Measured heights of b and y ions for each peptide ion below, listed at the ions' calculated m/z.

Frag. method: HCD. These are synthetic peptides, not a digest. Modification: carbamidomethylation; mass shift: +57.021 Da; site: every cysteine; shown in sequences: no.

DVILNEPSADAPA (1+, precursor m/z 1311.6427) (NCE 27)
187.108; 10 [y2] | 215.103; 8 [b2] | 258.145; 4 [y3] | 328.187; 29 [b3] | 441.271; 15 [b4] | 555.314; 9 [b5] | 628.294; 100 [y7] | 684.356; 58 [b6] | 757.336; 10 [y8] | 871.379; 5 [y9]
939.478; 3 [b9] | 984.463; 4 [y10] | 1054.505; 6 [b10] | 1097.547; 3 [y11] | 1125.542; 18 [b11]

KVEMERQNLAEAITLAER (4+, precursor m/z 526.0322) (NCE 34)
175.119; 29 [y1] | 228.171; 2 [b2] | 244.645; 3 [y4^2] | 295.169; 4 [y5^2] | 304.162; 8 [y2] | 375.199; 61 [y3] | 488.283; 46 [y4] | 508.253; 21 [b8^2] | 538.615; 4 [b14^3] | 564.795; 20 [b9^2]
589.330; 100 [y5] | 600.314; 27 [b10^2] | 658.342; 2 [y17^3] | 664.835; 57 [b11^2] | 700.354; 58 [b12^2] | 702.414; 7 [y6] | 742.913; 3 [y13^2] | 756.896; 6 [b13^2] | 773.452; 5 [y7] | 901.456; 2 [b7]
902.494; 2 [y8]

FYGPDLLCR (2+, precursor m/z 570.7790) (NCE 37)
175.119; 12 [y1] | 311.139; 9 [b2] | 335.150; 11 [y2] | 368.160; 3 [b3] | 387.202; 17 [y6^2] | 415.713; 2 [y7^2] | 448.234; 20 [y3] | 561.318; 46 [y4] | 676.345; 27 [y5] | 773.397; 22 [y6]
830.419; 100 [y7] | 993.482; 13 [y8]